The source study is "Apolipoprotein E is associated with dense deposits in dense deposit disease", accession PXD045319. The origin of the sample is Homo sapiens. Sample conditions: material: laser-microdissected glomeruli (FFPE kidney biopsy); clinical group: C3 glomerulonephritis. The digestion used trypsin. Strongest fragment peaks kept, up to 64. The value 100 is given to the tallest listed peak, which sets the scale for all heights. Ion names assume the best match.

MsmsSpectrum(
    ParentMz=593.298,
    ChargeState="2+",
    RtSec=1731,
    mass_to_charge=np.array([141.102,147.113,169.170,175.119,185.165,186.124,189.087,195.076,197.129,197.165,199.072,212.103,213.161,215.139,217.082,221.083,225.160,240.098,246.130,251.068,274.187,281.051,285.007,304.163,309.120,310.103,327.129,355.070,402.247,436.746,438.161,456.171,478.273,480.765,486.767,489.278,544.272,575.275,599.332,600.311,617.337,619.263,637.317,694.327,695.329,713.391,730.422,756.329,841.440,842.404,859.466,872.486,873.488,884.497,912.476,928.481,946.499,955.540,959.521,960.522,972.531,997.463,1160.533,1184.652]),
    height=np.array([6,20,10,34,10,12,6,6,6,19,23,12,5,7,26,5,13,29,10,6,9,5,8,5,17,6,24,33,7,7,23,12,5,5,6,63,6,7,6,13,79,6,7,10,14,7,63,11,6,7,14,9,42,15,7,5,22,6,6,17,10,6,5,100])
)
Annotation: 175.119 y1, 274.187 y2, 402.247 y3, 489.278 y4, 617.337 y5, 730.422 y6, 859.466 y7, 946.499 y8, 240.098 b2, 327.129 b3, 456.171 b4, 599.332 y5-H2O, 600.311 y5-NH3, 713.391 y6-NH3, 928.481 y8-H2O, 309.120 b3-H2O, 310.103 b3-NH3, 438.161 b4-H2O, 212.103 a2, 189.087 int(SE-CO), 199.072 int(SE-H2O), 217.082 int(SE)
Top hit: [Gln->pyro-Glu]-QQSELQSQVR [99%]
Formula: C48H80N16O19; Explained intensity: 50%; Cleavages seen: 8 of 9; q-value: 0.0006; Observed mass: 1184.581 Da; Order taken from the database: Q1-Q2